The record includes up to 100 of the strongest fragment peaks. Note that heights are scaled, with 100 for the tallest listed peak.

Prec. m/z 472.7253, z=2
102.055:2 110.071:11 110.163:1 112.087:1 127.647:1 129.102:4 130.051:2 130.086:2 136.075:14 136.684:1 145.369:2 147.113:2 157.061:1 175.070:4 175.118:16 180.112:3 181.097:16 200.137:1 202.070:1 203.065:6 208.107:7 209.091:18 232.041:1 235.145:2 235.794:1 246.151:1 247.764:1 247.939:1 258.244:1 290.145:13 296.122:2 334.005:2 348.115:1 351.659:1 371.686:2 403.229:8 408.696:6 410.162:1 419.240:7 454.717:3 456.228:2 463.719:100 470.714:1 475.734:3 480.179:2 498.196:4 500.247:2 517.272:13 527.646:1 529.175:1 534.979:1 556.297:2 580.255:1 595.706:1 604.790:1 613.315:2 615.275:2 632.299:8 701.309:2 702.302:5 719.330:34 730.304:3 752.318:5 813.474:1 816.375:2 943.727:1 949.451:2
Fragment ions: 175.118 [y1 +R], 290.145 [y2 +D], 403.229 [y3 +L], 517.272 [y4 +N], 632.299 [y5 +N[+0.9840]], 719.330 [y6 +S], 816.375 [y7 +P], 408.696 [y7++], 500.247 [y4-NH3], 615.275 [y5-NH3], 702.302 [y6-NH3], 351.659 [y6-NH3++], 208.107 [b2-H2O], 209.091 [b2-NH3], 296.122 [b3-NH3], 410.162 [b4-H2O], 752.318 [b7-H2O], 463.719 [precursor-H2O++], 175.070 [internal-SN[+0.9840]-CO], 203.065 [internal-SN[+0.9840]], 112.087 [imm. R-NH3]
Plausible peptides: {"QPSN[+0.9840]NLDR": "very strong"}
Modified residues: deamidation on N4; Elemental formula: C37H61N13O16; Calculated monoisotopic mass: 943.4359 Da; Intensity explained: 68%; Protein's organism: Homo sapiens

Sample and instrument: Sample from Homo sapiens. Protease: trypsin. Which fragmentation method? HCD.